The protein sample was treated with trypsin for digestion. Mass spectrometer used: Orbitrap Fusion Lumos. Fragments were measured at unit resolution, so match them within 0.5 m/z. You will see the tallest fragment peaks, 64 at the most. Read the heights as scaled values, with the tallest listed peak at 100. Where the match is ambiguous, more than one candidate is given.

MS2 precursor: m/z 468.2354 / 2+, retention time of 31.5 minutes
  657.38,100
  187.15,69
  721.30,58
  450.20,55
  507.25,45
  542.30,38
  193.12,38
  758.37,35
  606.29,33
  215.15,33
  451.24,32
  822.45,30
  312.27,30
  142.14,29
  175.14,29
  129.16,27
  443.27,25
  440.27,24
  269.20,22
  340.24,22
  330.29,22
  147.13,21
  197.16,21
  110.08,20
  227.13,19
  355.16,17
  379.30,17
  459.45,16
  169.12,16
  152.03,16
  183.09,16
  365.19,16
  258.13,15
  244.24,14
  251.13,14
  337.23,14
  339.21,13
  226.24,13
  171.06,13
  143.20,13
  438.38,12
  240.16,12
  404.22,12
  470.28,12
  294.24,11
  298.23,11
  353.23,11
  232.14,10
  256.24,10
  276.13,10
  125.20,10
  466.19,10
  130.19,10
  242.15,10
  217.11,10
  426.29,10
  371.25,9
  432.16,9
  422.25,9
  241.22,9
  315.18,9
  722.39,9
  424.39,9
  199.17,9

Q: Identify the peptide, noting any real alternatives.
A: LTDVQM[Oxidation]GR
Certainty: 0.99

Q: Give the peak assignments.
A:
  175.14 y1
  232.14 y2
  379.30 y3
  507.25 y4
  606.29 y5
  721.30 y6
  822.45 y7
  215.15 b2
  330.29 b3
  197.16 b2-H2O
  312.27 b3-H2O
  187.15 a2
  459.45 prec-H2O²⁺
  722.39 y6+i